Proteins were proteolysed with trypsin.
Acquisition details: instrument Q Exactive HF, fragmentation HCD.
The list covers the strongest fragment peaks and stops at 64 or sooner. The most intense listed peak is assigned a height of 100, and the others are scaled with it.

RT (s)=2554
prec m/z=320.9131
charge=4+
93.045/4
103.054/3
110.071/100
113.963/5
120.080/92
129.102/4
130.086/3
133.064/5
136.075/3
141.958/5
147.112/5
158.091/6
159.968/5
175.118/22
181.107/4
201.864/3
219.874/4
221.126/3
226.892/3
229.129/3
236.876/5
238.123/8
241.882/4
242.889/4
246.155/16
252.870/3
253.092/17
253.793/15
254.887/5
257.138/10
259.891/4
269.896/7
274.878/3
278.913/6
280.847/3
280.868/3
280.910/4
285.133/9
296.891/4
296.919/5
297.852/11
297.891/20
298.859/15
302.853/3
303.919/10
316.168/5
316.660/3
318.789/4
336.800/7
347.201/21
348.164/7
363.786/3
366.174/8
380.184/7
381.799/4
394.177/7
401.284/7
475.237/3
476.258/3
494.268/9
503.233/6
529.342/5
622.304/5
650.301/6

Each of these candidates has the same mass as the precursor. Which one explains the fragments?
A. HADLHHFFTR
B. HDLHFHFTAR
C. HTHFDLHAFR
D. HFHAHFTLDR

B (HDLHFHFTAR). b and y ions matched: 2 for A, 9 for B, 1 for C and 2 for D.

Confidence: 99%
What each peak is: 110.071: immonium H; 120.080: immonium F; 175.118: y1; 347.201: y3; 253.092: b2; 246.155: y2; 257.138: int HF-CO; 494.268: y4; 285.133: int HF; 366.174: b3; 348.164: b3-H2O; 158.091: y1-NH3; 503.233: b4; 650.301: b5; 622.304: a5; 316.168: y5++; 476.258: y4-H2O; 229.129: y2-NH3; 475.237: a4